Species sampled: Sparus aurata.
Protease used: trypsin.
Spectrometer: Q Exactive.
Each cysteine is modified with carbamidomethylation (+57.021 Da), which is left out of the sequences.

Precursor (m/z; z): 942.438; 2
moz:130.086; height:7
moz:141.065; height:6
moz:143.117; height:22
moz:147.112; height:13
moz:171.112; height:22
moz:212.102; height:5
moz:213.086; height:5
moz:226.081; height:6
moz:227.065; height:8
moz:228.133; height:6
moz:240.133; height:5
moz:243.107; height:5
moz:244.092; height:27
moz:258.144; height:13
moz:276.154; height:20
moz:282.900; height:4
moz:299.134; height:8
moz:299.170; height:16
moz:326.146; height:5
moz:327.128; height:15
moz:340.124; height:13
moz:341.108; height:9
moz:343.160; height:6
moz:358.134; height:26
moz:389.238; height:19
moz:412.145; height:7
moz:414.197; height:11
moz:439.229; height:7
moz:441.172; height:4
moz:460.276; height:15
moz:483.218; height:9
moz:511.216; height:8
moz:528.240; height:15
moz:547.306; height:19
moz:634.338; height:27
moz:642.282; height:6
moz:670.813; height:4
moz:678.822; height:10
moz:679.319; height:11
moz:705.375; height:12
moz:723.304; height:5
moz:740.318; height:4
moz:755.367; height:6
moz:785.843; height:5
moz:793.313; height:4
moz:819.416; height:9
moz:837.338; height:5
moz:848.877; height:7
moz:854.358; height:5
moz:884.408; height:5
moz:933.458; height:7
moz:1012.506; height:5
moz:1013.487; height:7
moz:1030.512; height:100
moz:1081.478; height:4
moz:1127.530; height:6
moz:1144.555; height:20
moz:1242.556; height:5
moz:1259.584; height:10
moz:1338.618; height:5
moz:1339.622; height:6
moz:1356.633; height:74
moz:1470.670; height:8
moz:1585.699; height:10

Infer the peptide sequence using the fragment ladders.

The precursor appears at m/z 942.438 with charge 2+; its neutral mass is 1882.861 Da.

Series: y; read from: C-terminus; start: water plus a proton (19.018):
y1 147.112: +128.094 = K
y2 276.154: +129.042 = E
y3 389.238: +113.084 = L/I
y4 460.276: +71.038 = A
y5 547.306: +87.030 = S
y6 634.338: +87.032 = S
y7 705.375: +71.037 = A
y8 819.416: +114.041 = N
y9 933.458: +114.042 = N
y10 1030.512: +97.054 = P
y11 1144.555: +114.043 = N
y12 1259.584: +115.029 = D
y13 1356.633: +97.049 = P
y14 1470.670: +114.037 = N
y15 1585.699: +115.029 = D
Subtracting the last y ion from MH+: 298.17 = residues not identified by this step

Reading the b ions from the N-terminus, with a proton (1.007) as the start:
b2 171.112: +170.105 = possibly A + V, or G + L/I
b3 299.170: +128.058 = Q
b4 414.197: +115.027 = D
b5 528.240: +114.043 = N
b7 740.318: +212.078 = possibly D + P
b8 854.358: +114.040 = N

What the steps support is <170.105>QDNPDNPNNASSALEK; they leave the rest open. L = Leu or Ile.

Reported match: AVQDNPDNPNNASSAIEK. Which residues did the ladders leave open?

170.105 Da is AV, whose residues add up to 170.106.
Its calculated mass is 1882.866 Da, and the precursor gives 1882.861.

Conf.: 0.99
Matched peaks: y1-NH3 (130.086) | a2 (143.117) | y1 (147.112) | b2 (171.112) | internal NP (212.102) | internal PD (213.086) | internal VQ (228.133) | internal QD (244.092) | y2-H2O (258.144) | y2 (276.154) | b3 (299.170) | internal NPN (326.146) | internal DNP (327.128) | internal VQD (343.160) | internal QDN (358.134) | y3 (389.238) | b4 (414.197) | internal NPDN (441.172) | y4 (460.276) | b5-NH3 (511.216) | b5 (528.240) | y5 (547.306) | y6 (634.338) | y13++ (678.822) | y13++ isotope (679.319) | y7 (705.375) | b7 (740.318) | y8 (819.416) | b8-NH3 (837.338) | y16-NH3++ (848.877) | b8 (854.358) | y9 (933.458) | y10-H2O (1012.506) | y10-NH3 (1013.487) | y10 (1030.512) | y11-NH3 (1127.530) | y11 (1144.555) | y12-NH3 (1242.556) | y12 (1259.584) | y13-H2O (1338.618) | y13-H2O isotope (1339.622) | y13 (1356.633) | y14 (1470.670) | y15 (1585.699)